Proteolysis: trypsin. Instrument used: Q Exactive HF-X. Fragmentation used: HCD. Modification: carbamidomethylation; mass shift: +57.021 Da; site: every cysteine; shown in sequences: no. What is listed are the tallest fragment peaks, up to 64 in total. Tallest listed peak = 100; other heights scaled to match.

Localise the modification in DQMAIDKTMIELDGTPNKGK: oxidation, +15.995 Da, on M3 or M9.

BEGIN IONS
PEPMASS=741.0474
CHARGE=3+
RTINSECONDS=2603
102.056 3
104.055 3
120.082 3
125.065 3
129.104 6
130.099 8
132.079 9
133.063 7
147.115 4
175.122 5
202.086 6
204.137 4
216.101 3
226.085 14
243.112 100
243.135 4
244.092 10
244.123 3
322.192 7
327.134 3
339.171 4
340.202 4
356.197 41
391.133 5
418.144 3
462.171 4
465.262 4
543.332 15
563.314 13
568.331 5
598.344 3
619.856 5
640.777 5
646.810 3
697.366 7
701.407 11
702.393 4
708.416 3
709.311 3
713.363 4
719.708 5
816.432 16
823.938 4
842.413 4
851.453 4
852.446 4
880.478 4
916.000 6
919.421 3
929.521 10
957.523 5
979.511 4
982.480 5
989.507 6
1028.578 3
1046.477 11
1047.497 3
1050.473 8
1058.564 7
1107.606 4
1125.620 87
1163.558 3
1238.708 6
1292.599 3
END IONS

A fit to b_3 at 391.133, b_4 at 462.171 and y_17++ at 916.000 is obtained with M3 and not with M9. The modified residue is M3: DQM[Oxidation]AIDKTMIELDGTPNKGK.

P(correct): 0.90
Fragment matches:
816.432	y_8
543.332	y_5
226.085	b_2-H2O
701.407	y_7
244.092	b_2
929.521	y_9
1050.473	b_9
1058.564	y_10
129.104	y_1-H2O
989.507	y_18++
916.000	y_17++
957.523	y_18-CH4SO++
391.133	b_3
719.708	precursor-CH4SO+++
462.171	b_4
823.938	y_15++
147.115	y_1
204.137	y_2
880.478	y_16++
340.202	int(PNK)
465.262	y_9++
327.134	b_3-CH4SO
104.055	imm M
216.101	a_2
1292.599	b_11
646.810	b_11++
1163.558	b_10
102.056	imm E